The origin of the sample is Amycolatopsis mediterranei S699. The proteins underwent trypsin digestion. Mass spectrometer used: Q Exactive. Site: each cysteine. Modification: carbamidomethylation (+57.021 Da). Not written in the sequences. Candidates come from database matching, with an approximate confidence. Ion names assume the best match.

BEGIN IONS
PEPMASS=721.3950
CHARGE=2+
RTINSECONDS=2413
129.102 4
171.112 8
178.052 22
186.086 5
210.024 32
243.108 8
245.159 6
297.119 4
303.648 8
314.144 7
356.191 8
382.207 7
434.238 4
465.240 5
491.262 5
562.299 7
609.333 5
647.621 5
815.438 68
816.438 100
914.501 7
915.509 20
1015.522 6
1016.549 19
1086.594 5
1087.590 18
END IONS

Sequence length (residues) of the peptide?
The peptide is 15 residues long.

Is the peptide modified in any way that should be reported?
No, none to report.

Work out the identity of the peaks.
[(129.102, "y1-H2O"), (171.112, "b2"), (243.108, "internal-GGQ"), (314.144, "internal-GGQA"), (356.191, "b4"), (382.207, "internal-PGVAG"), (434.238, "y3"), (491.262, "y4"), (562.299, "y5"), (609.333, "b7-H2O"), (815.438, "y8"), (914.501, "y9"), (1086.594, "y11")]

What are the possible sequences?
#1 LGGQATVPGVAGTWK - almost certain